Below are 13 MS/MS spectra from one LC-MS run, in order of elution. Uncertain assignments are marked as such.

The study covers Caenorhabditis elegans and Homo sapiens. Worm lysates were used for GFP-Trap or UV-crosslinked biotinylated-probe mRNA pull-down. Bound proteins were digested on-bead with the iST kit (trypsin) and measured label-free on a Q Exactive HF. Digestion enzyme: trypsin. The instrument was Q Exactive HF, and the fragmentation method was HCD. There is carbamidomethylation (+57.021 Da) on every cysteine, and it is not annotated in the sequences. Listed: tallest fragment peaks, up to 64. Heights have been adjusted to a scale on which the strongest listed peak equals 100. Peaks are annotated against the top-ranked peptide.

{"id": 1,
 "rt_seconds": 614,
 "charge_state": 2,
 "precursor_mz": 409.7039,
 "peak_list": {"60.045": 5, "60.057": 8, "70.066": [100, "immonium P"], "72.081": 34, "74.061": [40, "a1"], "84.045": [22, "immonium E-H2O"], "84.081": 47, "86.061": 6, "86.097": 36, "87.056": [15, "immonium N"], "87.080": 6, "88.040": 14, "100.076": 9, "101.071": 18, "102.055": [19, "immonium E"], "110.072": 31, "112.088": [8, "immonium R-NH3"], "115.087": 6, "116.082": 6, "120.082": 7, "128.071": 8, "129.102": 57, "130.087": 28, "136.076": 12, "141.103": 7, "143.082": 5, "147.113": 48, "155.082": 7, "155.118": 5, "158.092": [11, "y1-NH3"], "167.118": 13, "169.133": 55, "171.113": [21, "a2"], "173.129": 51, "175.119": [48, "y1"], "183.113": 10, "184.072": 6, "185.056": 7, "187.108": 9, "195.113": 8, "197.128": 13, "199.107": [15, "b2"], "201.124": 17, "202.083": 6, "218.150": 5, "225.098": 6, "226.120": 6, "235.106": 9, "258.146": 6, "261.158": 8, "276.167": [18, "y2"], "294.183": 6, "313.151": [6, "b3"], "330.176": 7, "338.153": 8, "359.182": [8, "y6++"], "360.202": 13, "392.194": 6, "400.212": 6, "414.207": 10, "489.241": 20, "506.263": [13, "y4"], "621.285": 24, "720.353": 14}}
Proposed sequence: TPNTETR (80%)

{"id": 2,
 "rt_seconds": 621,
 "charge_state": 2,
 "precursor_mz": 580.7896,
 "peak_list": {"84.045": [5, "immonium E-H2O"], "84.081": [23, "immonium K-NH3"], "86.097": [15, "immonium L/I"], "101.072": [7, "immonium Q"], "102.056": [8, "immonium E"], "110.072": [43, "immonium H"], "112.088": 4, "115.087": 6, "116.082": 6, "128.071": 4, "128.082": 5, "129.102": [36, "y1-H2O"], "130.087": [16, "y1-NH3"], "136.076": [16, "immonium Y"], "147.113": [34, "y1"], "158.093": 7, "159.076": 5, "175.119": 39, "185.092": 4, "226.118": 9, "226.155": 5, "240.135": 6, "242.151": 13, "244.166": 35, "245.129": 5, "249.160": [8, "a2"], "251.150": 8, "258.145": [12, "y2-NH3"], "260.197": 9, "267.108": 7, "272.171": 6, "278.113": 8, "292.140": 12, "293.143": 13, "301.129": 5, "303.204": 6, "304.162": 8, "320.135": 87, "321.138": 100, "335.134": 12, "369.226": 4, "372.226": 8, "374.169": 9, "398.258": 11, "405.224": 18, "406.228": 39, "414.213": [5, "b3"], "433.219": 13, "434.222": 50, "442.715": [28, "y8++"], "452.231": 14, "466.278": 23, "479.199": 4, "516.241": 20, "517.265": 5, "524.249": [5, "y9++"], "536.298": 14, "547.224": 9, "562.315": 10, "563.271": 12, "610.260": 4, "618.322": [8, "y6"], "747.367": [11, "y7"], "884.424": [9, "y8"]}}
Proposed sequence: IYHETNGAQK (99%)
Error: +2.1 ppm; Matched intensity: 29%; Protein match: poly(A)-specific ribonuclease (ccr-4, Q9U1P4); Order taken from the database: T5-Q9

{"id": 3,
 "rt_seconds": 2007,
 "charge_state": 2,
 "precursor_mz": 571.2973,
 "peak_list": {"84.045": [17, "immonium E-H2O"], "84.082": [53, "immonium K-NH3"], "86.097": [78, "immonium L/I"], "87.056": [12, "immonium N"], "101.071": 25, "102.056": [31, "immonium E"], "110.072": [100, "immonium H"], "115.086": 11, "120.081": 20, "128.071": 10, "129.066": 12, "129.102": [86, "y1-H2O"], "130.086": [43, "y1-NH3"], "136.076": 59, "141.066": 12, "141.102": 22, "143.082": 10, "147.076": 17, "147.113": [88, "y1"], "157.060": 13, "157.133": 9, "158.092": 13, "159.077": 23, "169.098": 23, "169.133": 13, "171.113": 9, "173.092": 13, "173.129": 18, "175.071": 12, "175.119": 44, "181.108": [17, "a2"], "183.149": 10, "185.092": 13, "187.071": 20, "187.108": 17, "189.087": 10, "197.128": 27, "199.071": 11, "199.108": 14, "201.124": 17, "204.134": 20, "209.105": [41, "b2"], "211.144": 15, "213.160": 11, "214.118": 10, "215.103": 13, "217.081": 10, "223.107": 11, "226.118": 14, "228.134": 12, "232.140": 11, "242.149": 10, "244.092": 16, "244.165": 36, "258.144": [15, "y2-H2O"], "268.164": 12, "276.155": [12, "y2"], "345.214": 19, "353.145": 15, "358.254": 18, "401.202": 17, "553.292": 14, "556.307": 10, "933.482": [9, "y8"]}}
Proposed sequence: HAETLSLNEK (90%)
Error: +2.2 ppm; Matched intensity: 42%; Protein match: G protein-coupled receptor kinase 1 (grk-1, Q09537); Order taken from the database: H1-A2, E3-N8

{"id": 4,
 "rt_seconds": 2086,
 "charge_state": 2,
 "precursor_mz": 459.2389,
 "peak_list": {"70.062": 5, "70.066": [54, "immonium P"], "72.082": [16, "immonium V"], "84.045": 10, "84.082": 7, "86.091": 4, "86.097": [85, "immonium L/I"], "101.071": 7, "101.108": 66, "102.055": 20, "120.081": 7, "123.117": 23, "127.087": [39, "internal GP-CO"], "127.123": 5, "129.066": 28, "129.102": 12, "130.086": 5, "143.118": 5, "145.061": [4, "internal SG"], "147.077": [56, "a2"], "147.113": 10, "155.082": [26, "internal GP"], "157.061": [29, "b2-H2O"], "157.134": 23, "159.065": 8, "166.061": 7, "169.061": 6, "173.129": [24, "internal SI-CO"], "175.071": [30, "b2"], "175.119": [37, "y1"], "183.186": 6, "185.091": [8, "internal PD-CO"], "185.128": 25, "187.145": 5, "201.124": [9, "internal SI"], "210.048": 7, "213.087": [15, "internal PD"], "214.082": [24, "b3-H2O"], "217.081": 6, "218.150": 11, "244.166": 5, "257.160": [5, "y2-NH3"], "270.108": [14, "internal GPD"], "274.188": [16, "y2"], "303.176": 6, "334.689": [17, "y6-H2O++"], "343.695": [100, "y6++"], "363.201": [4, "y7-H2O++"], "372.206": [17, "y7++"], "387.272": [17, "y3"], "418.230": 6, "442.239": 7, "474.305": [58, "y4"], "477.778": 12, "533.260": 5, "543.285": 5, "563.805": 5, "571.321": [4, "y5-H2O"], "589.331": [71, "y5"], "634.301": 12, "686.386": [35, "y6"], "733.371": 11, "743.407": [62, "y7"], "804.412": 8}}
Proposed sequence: SSGPDSIVR (99%)
Error: +2.0 ppm; Matched intensity: 69%; Protein match: RRM domain-containing protein (hrpf-1, Q9BIB7); Order taken from the database: none

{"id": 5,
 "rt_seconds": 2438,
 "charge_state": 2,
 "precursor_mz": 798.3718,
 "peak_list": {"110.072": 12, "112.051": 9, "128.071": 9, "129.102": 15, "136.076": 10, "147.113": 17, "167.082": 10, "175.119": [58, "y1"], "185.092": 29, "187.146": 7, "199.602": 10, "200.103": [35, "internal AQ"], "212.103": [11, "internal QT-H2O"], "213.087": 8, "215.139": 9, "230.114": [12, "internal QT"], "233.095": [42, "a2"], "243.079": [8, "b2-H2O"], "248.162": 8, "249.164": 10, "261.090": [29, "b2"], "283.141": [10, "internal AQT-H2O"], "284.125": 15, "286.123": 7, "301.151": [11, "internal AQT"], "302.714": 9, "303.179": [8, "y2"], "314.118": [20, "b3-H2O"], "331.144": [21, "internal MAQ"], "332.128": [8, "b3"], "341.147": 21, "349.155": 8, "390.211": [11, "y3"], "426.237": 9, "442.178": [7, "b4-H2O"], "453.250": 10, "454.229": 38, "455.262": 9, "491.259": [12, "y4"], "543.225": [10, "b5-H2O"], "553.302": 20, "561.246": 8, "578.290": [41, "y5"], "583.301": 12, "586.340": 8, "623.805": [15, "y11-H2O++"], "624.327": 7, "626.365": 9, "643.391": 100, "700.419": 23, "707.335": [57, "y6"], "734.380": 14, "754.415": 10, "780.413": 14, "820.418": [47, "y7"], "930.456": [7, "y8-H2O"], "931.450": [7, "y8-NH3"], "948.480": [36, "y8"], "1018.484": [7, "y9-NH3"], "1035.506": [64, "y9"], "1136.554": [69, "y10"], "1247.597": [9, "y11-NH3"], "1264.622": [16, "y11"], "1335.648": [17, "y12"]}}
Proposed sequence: EMAQTSQIESTSQR (99%)
Error: +2.1 ppm; Matched intensity: 58%; Protein match: Replication factor C subunit 3 (rfc-3, Q18547); Order taken from the database: E1-M2

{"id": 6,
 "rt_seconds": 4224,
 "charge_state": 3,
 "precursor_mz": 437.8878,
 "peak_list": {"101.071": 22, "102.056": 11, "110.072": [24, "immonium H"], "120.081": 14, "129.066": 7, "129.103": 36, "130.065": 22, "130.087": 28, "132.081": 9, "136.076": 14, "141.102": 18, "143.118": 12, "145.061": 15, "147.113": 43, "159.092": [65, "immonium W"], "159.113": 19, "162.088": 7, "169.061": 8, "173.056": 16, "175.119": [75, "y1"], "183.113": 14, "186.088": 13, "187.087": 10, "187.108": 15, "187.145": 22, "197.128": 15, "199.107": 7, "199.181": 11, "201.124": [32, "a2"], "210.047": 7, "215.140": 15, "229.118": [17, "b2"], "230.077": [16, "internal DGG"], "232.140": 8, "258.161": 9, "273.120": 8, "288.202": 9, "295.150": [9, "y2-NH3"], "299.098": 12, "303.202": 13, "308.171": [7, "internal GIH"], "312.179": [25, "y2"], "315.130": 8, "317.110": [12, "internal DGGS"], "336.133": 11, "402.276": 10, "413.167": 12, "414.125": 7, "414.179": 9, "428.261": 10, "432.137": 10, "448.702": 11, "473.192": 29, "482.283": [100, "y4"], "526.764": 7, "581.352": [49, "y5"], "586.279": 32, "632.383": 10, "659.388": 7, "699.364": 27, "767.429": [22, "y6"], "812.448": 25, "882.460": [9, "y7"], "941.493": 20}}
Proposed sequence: IDGGSDWVGIHR (99%)
Error: +3.7 ppm; Matched intensity: 38%; Protein match: Xylosyltransferase sqv-6 (sqv-6, Q965Q8); Order taken from the database: I1-D2, G3-S5, G9-I10

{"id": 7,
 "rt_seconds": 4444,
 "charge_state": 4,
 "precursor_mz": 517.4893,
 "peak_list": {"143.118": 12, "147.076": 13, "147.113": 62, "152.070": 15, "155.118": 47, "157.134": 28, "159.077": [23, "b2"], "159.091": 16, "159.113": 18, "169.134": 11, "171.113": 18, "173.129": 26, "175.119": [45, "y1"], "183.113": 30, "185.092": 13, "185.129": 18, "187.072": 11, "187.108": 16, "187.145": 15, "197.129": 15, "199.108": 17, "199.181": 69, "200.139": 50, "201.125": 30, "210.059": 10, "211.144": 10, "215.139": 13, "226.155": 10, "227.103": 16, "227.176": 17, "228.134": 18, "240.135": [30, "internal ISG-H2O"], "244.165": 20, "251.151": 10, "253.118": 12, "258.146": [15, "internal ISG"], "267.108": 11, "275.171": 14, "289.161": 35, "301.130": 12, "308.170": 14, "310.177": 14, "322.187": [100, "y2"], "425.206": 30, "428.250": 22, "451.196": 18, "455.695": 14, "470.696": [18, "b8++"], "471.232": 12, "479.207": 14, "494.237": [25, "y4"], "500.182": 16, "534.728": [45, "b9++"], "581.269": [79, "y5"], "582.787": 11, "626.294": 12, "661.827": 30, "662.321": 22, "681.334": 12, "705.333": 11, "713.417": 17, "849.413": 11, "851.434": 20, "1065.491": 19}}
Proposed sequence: ASHQSHYEQFGTISGDFR (90%)
Error: +1.9 ppm; Matched intensity: 26%; Protein match: DUF3598 domain-containing protein (C05D2.8, O45136); Order taken from the database: A1-S2, H3-E8, F10-I13, G15-D16

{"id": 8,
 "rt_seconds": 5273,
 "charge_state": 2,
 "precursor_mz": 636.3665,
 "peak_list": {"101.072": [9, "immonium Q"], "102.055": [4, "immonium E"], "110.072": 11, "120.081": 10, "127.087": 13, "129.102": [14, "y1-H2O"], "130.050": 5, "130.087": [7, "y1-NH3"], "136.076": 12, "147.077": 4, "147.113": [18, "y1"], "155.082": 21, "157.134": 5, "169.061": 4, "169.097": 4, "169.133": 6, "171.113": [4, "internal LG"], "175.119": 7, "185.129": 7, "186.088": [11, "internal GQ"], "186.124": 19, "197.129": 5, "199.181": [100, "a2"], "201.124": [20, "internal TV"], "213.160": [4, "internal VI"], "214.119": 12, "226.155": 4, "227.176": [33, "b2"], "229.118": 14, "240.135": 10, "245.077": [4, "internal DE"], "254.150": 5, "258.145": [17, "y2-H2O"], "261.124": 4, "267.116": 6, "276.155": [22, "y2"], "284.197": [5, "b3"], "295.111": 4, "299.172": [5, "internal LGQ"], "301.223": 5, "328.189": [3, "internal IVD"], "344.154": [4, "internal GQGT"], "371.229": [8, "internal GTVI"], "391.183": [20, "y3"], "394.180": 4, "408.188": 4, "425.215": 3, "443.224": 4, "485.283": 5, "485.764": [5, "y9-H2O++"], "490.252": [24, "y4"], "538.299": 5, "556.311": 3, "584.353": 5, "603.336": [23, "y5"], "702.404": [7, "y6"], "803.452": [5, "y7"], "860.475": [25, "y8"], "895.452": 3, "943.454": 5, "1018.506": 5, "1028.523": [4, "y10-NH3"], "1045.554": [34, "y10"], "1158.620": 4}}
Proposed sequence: LLGQGTVIVDEK (99%)
Error: +4.1 ppm; Matched intensity: 64%; Order taken from the database: none

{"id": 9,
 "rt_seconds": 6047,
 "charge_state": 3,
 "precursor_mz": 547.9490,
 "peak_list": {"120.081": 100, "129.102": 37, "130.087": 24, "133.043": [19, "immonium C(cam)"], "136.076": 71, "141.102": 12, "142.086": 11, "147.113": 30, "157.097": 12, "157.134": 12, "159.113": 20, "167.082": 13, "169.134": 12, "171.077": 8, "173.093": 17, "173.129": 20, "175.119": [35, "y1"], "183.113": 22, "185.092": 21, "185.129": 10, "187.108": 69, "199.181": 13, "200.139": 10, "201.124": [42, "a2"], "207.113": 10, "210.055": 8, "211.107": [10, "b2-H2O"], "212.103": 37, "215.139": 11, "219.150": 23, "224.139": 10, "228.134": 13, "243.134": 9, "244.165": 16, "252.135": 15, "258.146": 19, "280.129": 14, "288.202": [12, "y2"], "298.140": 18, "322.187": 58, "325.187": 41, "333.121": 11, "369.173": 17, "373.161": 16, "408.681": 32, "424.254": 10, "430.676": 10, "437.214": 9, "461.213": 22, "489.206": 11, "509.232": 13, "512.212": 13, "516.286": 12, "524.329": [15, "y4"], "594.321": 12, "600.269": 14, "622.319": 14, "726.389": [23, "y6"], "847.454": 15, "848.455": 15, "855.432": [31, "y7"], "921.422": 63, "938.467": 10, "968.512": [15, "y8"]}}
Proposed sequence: EVCTALIESDVHIR (90%)
Error: +3.6 ppm; Matched intensity: 15%; Protein match: Signal recognition particle 54 kDa protein (CELE_F21D5.7, G5EE80); Order taken from the database: E1-L6, S9-D10, V11-H12

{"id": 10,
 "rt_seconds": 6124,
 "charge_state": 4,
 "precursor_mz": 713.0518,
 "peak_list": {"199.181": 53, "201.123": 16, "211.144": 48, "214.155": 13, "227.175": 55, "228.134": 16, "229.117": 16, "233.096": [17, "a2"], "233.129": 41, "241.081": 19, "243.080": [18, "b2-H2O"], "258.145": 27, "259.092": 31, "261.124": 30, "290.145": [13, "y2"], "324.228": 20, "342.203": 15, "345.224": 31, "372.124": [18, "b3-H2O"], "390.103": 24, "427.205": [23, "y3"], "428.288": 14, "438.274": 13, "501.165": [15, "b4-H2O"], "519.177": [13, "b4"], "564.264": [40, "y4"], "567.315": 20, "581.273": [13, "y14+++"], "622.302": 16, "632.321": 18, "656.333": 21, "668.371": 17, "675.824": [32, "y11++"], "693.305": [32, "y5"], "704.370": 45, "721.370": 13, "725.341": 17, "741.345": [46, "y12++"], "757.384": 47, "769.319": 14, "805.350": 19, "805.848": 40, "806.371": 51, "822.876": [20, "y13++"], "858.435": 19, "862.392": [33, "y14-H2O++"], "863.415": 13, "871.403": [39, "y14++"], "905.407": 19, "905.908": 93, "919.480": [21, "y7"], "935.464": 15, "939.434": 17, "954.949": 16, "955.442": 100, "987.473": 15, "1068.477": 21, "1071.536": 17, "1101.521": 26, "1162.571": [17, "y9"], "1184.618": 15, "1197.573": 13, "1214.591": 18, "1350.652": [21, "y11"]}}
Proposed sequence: EMEEVCGGDTPYMSTNELLEHHDR (90%)
Error: +1.5 ppm; Matched intensity: 26%; Protein match: GB1/RHD3-type G domain-containing protein (atln-1, Q9BMU4); Order taken from the database: E1-E4, V5-T10, S14-T15, N16-E17, D23-R24

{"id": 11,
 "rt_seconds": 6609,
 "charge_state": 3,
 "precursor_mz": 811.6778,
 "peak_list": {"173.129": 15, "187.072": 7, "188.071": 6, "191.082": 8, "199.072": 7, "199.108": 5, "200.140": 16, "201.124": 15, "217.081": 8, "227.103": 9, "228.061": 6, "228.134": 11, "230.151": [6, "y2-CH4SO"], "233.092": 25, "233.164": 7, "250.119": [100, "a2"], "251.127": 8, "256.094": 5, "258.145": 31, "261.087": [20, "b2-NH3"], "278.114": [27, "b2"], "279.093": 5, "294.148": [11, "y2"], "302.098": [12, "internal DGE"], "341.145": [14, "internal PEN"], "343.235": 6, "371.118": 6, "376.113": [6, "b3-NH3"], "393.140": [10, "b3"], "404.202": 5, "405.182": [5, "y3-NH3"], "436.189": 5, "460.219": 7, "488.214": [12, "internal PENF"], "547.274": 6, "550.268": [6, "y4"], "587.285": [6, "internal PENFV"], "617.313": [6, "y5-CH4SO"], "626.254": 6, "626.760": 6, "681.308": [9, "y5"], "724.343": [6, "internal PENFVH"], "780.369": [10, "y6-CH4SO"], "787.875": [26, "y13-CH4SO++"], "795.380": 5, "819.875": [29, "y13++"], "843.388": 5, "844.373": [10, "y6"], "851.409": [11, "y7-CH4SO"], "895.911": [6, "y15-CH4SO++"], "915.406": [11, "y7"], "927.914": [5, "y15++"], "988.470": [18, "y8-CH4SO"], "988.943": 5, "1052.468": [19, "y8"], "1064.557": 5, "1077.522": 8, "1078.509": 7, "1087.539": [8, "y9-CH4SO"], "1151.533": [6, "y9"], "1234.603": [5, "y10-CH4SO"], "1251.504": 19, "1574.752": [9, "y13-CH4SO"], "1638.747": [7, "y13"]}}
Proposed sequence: NYDGESEPENFVHAYMQQM[+15.9949]K (99%)
Error: +2.7 ppm; Matched intensity: 60%; Protein match: CYtochrome P450 family (cyp-14a5, Q27531); Order taken from the database: N1-Y2, G4-E5, S6-E7, P8-F11, M19-K20

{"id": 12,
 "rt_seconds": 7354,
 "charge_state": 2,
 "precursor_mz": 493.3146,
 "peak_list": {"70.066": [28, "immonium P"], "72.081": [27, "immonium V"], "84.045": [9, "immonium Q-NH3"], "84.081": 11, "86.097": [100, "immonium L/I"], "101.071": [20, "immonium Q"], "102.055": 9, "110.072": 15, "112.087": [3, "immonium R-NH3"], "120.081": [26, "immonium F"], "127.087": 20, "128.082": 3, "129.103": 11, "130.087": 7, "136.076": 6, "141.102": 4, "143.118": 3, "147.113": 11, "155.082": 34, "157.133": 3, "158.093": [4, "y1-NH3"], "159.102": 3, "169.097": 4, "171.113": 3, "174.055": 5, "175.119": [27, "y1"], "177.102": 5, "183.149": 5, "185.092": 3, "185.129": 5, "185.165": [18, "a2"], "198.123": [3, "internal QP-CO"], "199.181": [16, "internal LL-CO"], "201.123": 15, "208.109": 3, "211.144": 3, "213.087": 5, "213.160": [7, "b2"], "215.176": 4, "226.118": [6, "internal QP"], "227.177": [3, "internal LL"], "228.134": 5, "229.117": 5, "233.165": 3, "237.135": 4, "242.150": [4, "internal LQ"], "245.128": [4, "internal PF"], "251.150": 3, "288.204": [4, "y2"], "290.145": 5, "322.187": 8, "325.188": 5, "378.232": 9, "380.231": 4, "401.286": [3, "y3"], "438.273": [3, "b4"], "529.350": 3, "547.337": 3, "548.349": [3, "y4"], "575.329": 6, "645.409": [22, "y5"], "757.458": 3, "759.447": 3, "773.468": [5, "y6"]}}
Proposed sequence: VLQPFLLR (99%)
Error: +2.6 ppm; Matched intensity: 56%; Protein match: Chromatin-remodeling complex ATPase chain isw-1 (isw-1, P41877); Order taken from the database: V1-L2

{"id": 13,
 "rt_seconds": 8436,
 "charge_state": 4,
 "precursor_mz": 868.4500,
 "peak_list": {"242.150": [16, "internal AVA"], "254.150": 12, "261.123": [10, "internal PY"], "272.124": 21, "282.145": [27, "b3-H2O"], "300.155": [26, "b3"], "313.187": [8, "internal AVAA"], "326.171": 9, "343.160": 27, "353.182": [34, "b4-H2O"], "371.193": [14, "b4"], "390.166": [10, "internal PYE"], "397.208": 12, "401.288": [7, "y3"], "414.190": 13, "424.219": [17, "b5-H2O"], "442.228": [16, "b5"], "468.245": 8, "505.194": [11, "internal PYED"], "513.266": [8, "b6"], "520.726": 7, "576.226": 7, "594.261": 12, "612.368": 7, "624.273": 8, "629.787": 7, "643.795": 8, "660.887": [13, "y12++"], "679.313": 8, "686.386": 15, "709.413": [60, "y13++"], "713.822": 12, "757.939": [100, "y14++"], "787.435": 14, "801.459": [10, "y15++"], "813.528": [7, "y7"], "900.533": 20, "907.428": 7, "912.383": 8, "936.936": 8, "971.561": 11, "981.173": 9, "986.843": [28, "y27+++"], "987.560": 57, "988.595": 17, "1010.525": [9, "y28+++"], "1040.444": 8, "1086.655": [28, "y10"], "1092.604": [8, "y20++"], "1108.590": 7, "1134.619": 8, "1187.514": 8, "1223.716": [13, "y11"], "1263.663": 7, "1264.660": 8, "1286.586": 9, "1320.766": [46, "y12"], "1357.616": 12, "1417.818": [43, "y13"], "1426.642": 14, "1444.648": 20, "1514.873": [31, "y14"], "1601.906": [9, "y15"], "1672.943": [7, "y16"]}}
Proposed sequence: EAVAAAPYEDAQAHQFVASPPPHVSSGLIELIR (90%)
Error: +2.3 ppm; Matched intensity: 58%; Protein match: DUF4476 domain-containing protein (CELE_R148.3, Q8ITY8); Order taken from the database: E1-V3, P7-A13, H14-V17, V24-S26, G27-E30, L31-R33